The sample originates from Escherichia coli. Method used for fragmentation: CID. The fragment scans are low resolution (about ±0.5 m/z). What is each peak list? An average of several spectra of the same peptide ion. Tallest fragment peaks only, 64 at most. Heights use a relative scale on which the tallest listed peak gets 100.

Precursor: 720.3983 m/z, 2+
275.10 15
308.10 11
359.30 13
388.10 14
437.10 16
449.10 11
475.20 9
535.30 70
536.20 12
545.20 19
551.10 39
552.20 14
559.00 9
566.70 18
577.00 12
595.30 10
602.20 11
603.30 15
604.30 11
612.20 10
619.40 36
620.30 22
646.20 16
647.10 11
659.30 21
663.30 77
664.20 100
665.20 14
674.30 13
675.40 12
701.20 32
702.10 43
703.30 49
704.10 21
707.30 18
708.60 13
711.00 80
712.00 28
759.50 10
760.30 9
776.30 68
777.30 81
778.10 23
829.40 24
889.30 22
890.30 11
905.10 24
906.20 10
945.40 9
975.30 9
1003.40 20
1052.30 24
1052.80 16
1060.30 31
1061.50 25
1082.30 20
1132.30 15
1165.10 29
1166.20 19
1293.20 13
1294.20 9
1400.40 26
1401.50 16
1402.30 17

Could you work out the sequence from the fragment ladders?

Precursor record: m/z 720.3983 | charge 2+ | neutral mass 1438.782 Da.

y-ion series, C-terminus onward, starting at 19.018 (water plus a proton):
y2 275.10: +256.08 = perhaps K/Q + K/Q
y3 388.10: +113.00 = L/I
y4 535.30: +147.20 = F
y5 663.30: +128.00 = K/Q
y6 776.30: +113.00 = L/I
y7 889.30: +113.00 = L/I
y8 1003.40: +114.10 = N
Subtracting the last y ion from MH+: 436.39 = a gap of unknown composition

The b ladder begins at 1.007 (a proton) and is read from the N-terminus:
b(n) 437.10: +436.09 = a gap of unknown composition
b(n) 551.10: +114.00 = N
b(n) 664.20: +113.10 = L/I
b(n) 777.30: +113.10 = L/I
b(n) 1052.30: +275.00 = a gap (could be F + K/Q, or K/Q + M(+15.99), in either order)
Last b ion to MH+ minus water: 369.48 = a gap of unknown composition

Sequence with mass gaps: <436.09>NLL(K/Q)FL<256.08>. L = Leu or Ile.

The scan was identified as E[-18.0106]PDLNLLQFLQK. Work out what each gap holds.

- E[-18.0106]PDL: calculated 436.196, observed 436.09
- QK: calculated 256.154, observed 256.08
The whole peptide comes to 1438.782 Da, against 1438.782 measured.

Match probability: 99%
Annotation:
- y2, 275.10
- y3, 388.10
- b4, 437.10
- y4, 535.30
- y4 isotope, 536.20
- b5, 551.10
- b5 isotope, 552.20
- y9++, 559.00
- b6-H2O or y5-NH3, 646.20
- y5, 663.30
- b6, 664.20
- b6 isotope, 665.20
- p-H2O++, 711.00
- y6, 776.30
- b7, 777.30
- y7, 889.30
- y7 isotope, 890.30
- y8, 1003.40
- b9, 1052.30